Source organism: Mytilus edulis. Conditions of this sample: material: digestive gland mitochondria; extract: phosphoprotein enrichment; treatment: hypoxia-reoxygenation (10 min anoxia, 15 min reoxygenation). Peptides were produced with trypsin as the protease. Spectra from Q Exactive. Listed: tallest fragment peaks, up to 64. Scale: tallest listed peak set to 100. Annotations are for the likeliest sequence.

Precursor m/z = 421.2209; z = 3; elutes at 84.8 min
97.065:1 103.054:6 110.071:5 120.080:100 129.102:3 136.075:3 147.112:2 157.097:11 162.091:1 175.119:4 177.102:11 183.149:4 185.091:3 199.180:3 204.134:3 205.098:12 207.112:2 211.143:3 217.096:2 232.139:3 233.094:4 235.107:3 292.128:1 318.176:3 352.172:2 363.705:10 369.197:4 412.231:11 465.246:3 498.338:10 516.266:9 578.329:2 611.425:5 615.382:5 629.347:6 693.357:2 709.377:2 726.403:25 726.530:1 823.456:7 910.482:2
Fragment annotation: 175.119 (y1 +R); 232.139 (y2 +G); 369.197 (y3 +H); 516.266 (y4 +F); 629.347 (y5 +L); 726.403 (y6 +P); 363.705 (y6++); 823.456 (y7 +P); 412.231 (y7++); 910.482 (y8 +S); 205.098 (b2 +FG); 709.377 (y6-NH3); 177.102 (a2); 157.097 (SP-CO internal); 183.149 (PL-CO internal); 185.091 (SP internal); 207.112 (FS-CO internal); 211.143 (PL internal); 217.096 (FS-H2O internal); 235.107 (FS internal); 292.128 (GFS internal); 110.071 (immonium H); 120.080 (immonium F)
Top candidate: FGFSPPLFHGR
Chance of being right: 0.99
PTMs: none; Matched intensity: 81%; Bonds covered: 9 of 10; From protein: Acyltransferase (MEDL_33992, A0A8S3SR36); Protein's organism: Mytilus edulis; Neutral mass: 1260.641 Da
Probably mixed in: FDIFNGK [z=2] - 147.112 (y1); 204.134 (y2); 318.176 (y3); 465.246 (y4); 578.329 (y5); 693.357 (y6)